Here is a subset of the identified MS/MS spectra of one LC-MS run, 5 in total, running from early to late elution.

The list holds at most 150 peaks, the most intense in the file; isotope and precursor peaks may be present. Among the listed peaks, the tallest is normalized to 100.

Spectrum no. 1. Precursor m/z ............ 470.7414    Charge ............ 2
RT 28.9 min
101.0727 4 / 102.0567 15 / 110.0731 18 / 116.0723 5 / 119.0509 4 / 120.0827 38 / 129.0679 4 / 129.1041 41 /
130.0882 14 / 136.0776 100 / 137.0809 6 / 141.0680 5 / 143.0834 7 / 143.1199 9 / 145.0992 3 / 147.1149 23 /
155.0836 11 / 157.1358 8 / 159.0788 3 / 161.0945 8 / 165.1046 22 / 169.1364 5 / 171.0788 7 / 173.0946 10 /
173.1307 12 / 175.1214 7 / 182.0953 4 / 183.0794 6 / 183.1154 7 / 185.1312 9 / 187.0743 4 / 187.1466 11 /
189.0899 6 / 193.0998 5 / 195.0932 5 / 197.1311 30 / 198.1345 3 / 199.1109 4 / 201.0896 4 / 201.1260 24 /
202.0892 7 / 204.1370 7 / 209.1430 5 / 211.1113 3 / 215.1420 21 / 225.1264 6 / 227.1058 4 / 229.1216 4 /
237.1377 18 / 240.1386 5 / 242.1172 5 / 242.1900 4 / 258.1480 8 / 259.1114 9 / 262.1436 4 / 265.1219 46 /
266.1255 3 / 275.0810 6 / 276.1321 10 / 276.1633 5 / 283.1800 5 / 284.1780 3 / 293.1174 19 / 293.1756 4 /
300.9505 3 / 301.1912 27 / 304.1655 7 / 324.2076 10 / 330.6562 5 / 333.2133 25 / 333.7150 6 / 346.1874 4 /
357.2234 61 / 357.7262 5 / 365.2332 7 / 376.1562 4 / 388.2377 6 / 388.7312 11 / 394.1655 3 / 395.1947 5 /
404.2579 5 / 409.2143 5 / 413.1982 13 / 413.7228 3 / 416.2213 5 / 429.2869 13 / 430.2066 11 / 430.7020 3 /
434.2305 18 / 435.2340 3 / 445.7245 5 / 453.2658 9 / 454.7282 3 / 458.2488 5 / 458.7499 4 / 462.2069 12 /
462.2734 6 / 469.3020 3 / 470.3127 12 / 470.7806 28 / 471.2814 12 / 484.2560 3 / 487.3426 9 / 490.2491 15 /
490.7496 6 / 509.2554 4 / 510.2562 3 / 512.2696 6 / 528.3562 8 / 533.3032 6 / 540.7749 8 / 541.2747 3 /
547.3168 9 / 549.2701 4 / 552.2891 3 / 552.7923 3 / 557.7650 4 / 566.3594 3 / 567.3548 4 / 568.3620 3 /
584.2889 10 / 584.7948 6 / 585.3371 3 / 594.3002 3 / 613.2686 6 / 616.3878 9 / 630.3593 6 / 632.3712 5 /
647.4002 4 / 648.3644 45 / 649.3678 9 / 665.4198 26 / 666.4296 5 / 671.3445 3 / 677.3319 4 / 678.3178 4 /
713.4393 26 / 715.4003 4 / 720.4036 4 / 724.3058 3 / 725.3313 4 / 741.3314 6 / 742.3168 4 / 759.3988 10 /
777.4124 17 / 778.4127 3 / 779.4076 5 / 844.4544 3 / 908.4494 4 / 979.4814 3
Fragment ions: 147.1149 y(1) +K, 434.2305 y(4) +GTE, 547.3168 y(5) +I, 648.3644 y(6) +T, 777.4124 y(7) +E, 293.1174 b(2) +YE, 394.1655 b(3) +T, 129.1041 y(1)-H2O, 130.0882 y(1)-NH3, 258.1480 y(2)-H2O, 416.2213 y(4)-H2O, 630.3593 y(6)-H2O, 759.3988 y(7)-H2O, 376.1562 b(3)-H2O, 265.1219 a(2), 102.0567 imm E, 136.0776 imm Y, 137.0809 imm Y 13C, 266.1255 a(2) 13C, 435.2340 y(4) 13C, 649.3678 y(6) 13C, 778.4127 y(7) 13C
Shortlist:
1. YETIGTEK (0.99)
Looks chimeric with: ELSTAEM[+15.9949]VEKEK (3+), giving 404.2579 y(3), 533.3032 y(4), 632.3712 y(5), 779.4076 y(6), 908.4494 y(7)

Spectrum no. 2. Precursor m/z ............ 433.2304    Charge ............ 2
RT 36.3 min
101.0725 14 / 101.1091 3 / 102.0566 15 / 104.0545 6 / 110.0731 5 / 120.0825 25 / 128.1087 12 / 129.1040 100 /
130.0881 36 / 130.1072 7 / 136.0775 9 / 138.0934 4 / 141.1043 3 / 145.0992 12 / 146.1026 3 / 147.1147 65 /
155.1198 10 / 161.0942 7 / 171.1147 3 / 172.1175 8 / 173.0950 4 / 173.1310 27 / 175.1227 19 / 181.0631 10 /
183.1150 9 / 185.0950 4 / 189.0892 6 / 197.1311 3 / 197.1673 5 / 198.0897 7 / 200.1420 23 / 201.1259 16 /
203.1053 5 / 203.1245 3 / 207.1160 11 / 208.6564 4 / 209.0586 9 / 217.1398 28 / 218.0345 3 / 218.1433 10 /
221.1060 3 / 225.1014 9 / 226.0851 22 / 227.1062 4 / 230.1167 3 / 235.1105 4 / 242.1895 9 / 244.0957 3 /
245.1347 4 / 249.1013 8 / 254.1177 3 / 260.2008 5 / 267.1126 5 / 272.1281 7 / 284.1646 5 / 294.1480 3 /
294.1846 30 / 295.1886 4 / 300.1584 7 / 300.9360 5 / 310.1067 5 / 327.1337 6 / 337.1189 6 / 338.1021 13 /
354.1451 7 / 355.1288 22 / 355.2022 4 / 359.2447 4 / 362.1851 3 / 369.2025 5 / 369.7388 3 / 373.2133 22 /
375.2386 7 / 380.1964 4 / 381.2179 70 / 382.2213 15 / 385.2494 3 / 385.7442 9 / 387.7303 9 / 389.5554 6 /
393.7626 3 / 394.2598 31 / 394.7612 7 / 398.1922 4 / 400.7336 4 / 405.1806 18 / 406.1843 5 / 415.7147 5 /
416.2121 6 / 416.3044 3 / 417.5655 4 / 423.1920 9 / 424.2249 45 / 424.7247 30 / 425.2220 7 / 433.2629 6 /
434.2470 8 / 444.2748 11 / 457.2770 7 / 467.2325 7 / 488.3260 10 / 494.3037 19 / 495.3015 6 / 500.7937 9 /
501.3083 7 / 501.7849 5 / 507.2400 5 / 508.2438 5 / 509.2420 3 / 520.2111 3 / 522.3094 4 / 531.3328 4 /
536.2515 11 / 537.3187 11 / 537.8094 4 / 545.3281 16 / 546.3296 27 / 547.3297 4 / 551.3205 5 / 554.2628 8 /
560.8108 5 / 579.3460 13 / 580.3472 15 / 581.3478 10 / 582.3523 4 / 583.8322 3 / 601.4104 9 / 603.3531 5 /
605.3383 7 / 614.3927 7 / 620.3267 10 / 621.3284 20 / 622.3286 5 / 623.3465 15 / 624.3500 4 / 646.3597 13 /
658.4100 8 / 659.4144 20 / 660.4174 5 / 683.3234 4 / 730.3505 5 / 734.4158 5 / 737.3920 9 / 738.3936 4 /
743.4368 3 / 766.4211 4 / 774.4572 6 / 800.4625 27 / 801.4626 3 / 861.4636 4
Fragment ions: 147.1147 y(1) +K, 294.1846 y(2) +F, 381.2179 y(3) +S, 494.3037 y(4) +L, 623.3465 y(5) +E, 737.3920 y(6) +N, 369.2025 y(6) 2+, 129.1040 y(1)-H2O, 130.0881 y(1)-NH3, 605.3383 y(5)-H2O, 225.1014 b(2)-H2O, 226.0851 b(2)-NH3, 354.1451 b(3)-H2O, 355.1288 b(3)-NH3, 467.2325 b(4)-H2O, 554.2628 b(5)-H2O, 101.0725 a(1), 424.2249 precursor-H2O 2+, 101.1091 imm K, 102.0566 imm E, 120.0825 imm F, 130.1072 y(1)-H2O 13C, 295.1886 y(2) 13C, 382.2213 y(3) 13C, 424.7247 precursor-H2O 2+ 13C, 425.2220 precursor-H2O 2+ 13C2, 624.3500 y(5) 13C, 738.3936 y(6) 13C
Shortlist:
1. QNELSFK (0.99)

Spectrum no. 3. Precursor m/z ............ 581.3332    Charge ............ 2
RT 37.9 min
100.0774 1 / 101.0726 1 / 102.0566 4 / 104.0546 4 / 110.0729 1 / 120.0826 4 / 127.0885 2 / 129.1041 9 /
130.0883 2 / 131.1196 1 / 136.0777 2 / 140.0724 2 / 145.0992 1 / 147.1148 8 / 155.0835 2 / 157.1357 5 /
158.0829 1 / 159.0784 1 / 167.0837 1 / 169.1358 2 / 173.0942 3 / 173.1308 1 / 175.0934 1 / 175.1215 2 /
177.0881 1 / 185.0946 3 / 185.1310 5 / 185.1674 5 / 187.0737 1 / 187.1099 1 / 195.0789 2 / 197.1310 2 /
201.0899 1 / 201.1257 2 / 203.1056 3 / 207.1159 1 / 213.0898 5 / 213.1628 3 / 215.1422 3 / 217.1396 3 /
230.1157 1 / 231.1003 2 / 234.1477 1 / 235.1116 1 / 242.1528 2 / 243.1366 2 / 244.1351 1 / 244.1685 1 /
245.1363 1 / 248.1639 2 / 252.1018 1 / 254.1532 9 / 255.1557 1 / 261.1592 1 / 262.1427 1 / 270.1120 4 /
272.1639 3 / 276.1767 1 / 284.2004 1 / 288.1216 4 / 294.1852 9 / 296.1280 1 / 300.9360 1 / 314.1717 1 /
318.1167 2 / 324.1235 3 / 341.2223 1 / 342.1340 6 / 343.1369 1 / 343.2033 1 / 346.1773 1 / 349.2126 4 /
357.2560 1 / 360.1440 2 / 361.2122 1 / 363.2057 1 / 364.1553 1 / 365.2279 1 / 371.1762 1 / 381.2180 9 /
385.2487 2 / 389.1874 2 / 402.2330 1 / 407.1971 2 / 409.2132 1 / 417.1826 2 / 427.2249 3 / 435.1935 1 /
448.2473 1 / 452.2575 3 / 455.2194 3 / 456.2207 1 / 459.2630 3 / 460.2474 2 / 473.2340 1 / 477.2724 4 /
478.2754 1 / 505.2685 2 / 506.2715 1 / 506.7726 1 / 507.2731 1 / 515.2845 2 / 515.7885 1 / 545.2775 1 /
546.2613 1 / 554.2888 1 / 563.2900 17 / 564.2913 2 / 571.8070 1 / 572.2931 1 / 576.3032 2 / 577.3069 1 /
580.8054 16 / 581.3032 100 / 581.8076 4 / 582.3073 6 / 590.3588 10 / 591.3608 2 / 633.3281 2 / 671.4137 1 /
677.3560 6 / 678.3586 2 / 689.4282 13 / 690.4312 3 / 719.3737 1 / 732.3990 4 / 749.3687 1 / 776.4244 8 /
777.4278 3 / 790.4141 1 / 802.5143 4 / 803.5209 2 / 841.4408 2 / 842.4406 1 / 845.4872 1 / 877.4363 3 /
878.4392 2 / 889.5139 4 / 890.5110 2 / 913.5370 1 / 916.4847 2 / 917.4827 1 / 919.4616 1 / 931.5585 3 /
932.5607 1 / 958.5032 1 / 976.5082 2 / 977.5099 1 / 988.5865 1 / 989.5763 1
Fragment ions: 147.1148 y(1) +K, 248.1639 y(2) +T, 349.2126 y(3) +T, 477.2724 y(4) +Q, 590.3588 y(5) +I, 689.4282 y(6) +V, 802.5143 y(7) +I, 931.5585 y(8) +E, 231.1003 b(2) +ET, 360.1440 b(3) +E, 473.2340 b(4) +I, 129.1041 y(1)-H2O, 130.0883 y(1)-NH3, 459.2630 y(4)-H2O, 460.2474 y(4)-NH3, 671.4137 y(6)-H2O, 213.0898 b(2)-H2O, 342.1340 b(3)-H2O, 455.2194 b(4)-H2O, 554.2888 b(5)-H2O, 102.0566 a(1), 203.1056 a(2), 341.2223 internal VIQ, 343.2033 internal IQT, 101.0726 imm Q, 343.1369 b(3)-H2O 13C, 456.2207 b(4)-H2O 13C, 478.2754 y(4) 13C, 591.3608 y(5) 13C, 690.4312 y(6) 13C, 803.5209 y(7) 13C, 932.5607 y(8) 13C
Shortlist:
1. ETEIVIQTTK (0.90)
Looks chimeric with: ATVIVTAGSVDK (2+), giving 173.0942 b(2), 262.1427 y(2), 272.1639 b(3), 361.2122 y(3), 385.2487 b(4), 448.2473 y(4), 505.2685 y(5), 576.3032 y(6), 677.3560 y(7), 776.4244 y(8), 889.5139 y(9), 988.5865 y(10)

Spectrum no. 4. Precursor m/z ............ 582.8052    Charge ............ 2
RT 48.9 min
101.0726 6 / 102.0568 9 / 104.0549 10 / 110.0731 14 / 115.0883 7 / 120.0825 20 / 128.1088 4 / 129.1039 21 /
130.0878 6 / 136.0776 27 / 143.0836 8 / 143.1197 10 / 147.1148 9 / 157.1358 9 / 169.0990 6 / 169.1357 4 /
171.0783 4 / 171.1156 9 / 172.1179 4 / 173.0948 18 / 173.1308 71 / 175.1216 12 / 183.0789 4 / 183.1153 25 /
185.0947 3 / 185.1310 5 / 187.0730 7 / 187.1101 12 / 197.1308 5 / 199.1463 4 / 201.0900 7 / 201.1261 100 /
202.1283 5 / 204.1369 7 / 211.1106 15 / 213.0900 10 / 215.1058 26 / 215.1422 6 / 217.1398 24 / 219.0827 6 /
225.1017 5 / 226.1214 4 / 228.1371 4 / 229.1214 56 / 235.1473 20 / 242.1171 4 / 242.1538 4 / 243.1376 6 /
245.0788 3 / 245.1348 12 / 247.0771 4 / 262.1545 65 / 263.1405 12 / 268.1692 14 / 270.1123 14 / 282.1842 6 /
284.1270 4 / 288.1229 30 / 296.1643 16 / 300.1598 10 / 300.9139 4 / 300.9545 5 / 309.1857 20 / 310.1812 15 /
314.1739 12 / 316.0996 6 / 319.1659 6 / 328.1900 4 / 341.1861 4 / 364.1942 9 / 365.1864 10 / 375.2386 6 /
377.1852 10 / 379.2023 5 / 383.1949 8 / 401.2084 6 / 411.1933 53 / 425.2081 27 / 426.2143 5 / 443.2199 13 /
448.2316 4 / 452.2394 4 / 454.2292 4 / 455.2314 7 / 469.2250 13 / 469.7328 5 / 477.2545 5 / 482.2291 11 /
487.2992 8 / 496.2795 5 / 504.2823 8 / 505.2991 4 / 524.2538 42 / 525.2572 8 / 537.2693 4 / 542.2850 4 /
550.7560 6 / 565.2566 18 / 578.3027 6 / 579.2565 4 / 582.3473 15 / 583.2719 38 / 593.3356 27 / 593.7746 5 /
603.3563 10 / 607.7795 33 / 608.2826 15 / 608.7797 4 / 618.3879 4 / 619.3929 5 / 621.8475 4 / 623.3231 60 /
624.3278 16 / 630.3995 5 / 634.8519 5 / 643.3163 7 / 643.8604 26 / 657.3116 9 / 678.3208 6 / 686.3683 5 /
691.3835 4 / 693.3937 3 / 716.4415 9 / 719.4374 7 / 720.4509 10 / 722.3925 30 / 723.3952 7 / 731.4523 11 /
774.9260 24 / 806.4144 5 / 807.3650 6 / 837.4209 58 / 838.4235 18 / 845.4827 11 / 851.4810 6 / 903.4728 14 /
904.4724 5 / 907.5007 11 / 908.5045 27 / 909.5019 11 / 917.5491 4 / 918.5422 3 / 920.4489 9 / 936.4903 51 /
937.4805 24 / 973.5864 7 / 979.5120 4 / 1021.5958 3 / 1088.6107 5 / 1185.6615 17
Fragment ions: 175.1216 y(1) +R, 262.1545 y(2) +S, 377.1852 y(3) +D, 524.2538 y(4) +F, 623.3231 y(5) +V, 722.3925 y(6) +V, 837.4209 y(7) +D, 936.4903 y(8) +V, 229.1214 b(2) +EV, 328.1900 b(3) +V, 443.2199 b(4) +D, 542.2850 b(5) +V, 211.1106 b(2)-H2O, 310.1812 b(3)-H2O, 425.2081 b(4)-H2O, 102.0568 a(1), 201.1261 a(2), 314.1739 internal VVD, 120.0825 imm F, 202.1283 a(2) 13C, 426.2143 b(4)-H2O 13C, 525.2572 y(4) 13C, 624.3278 y(5) 13C, 723.3952 y(6) 13C, 838.4235 y(7) 13C
Shortlist:
1. EVVDVVFDSR (0.99)
Looks chimeric with: TVYVTPDKELVESLR (3+), giving 364.1942 b(3), 375.2386 y(3), 504.2823 y(4), 603.3563 y(5), 716.4415 y(6), 845.4827 y(7), 973.5864 y(8), 1088.6107 y(9), 1185.6615 y(10)

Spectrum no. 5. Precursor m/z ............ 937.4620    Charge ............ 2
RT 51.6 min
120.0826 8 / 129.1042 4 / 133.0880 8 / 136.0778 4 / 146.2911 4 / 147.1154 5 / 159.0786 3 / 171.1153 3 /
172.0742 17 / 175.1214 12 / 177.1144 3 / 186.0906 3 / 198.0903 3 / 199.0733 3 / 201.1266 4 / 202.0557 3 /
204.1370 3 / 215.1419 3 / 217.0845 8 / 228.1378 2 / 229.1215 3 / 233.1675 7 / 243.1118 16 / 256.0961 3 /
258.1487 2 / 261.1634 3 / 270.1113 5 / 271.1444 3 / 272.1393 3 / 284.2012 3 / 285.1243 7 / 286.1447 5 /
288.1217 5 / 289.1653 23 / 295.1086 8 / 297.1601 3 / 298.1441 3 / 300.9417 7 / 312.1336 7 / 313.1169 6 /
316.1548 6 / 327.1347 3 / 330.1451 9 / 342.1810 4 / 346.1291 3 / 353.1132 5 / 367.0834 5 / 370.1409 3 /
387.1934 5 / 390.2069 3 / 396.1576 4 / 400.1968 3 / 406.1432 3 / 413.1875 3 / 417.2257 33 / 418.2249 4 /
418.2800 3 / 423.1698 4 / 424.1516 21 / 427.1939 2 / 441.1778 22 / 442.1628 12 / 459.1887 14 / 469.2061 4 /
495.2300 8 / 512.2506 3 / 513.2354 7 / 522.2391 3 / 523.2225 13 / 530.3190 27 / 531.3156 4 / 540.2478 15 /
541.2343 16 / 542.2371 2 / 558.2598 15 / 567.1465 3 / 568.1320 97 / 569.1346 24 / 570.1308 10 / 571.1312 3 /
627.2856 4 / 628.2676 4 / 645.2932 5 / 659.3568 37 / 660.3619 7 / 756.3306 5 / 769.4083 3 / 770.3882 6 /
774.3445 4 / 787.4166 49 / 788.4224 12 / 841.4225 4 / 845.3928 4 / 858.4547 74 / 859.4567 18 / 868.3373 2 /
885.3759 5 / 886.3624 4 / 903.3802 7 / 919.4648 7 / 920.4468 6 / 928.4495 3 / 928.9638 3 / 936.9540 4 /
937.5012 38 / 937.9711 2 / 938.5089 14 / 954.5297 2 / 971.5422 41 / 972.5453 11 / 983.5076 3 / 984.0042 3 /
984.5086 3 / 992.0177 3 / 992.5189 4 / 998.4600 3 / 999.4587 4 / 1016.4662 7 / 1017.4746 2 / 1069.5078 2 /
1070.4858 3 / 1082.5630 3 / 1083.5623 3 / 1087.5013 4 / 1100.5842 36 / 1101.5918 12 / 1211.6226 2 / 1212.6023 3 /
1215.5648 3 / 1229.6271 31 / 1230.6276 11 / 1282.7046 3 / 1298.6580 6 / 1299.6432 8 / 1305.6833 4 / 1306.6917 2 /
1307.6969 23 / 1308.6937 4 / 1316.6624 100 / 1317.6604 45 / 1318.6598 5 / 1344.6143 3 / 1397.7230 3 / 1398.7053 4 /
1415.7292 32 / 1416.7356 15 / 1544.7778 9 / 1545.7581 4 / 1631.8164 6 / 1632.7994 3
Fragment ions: 175.1214 y(1) +R, 289.1653 y(2) +N, 417.2257 y(3) +Q, 659.3568 y(5) +EL, 787.4166 y(6) +Q, 858.4547 y(7) +A, 971.5422 y(8) +L, 1100.5842 y(9) +E, 1229.6271 y(10) +E, 1316.6624 y(11) +S, 1415.7292 y(12) +V, 1544.7778 y(13) +E, 1631.8164 y(14) +S, 172.0742 b(2) +GN, 243.1118 b(3) +A, 330.1451 b(4) +S, 459.1887 b(5) +E, 558.2598 b(6) +V, 645.2932 b(7) +S, 774.3445 b(8) +E, 903.3802 b(9) +E, 1016.4662 b(10) +L, 1087.5013 b(11) +A, 1215.5648 b(12) +Q, 1344.6143 b(13) +E, 272.1393 y(2)-NH3, 400.1968 y(3)-NH3, 769.4083 y(6)-H2O, 770.3882 y(6)-NH3, 841.4225 y(7)-NH3, 1211.6226 y(10)-H2O, 1212.6023 y(10)-NH3, 1298.6580 y(11)-H2O, 1299.6432 y(11)-NH3, 1397.7230 y(12)-H2O, 1398.7053 y(12)-NH3, 312.1336 b(4)-H2O, 313.1169 b(4)-NH3, 441.1778 b(5)-H2O, 442.1628 b(5)-NH3, 540.2478 b(6)-H2O, 541.2343 b(6)-NH3, 627.2856 b(7)-H2O, 628.2676 b(7)-NH3, 756.3306 b(8)-H2O, 885.3759 b(9)-H2O, 886.3624 b(9)-NH3, 998.4600 b(10)-H2O, 1070.4858 b(11)-NH3, 928.4495 precursor-H2O 2+, 159.0786 internal AS, 186.0906 internal NA, 199.0733 internal SE-H2O, 201.1266 internal EV-CO, 217.0845 internal SE, 229.1215 internal EV, 270.1113 internal ASE-H2O, 288.1217 internal ASE, 298.1441 internal SEV-H2O, 316.1548 internal SEV, 346.1291 internal SEE, 387.1934 internal ASEV, 418.2249 y(3) 13C, 542.2371 b(6)-NH3 13C, 660.3619 y(5) 13C, 788.4224 y(6) 13C, 859.4567 y(7) 13C, 972.5453 y(8) 13C, 999.4587 b(10)-H2O 13C, 1017.4746 b(10) 13C, 1101.5918 y(9) 13C, 1230.6276 y(10) 13C, 1317.6604 y(11) 13C, 1318.6598 y(11) 13C2, 1416.7356 y(12) 13C
Shortlist:
1. GNASEVSEELAQELQNR (0.99)

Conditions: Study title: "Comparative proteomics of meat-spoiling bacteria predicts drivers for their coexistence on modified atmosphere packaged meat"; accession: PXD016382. Recorded for this sample: material: bacterial cells; medium: meat simulation medium; time: exponential growth phase. Digest: trypsin. How were the spectra acquired? On Q Exactive HF-X, using HCD.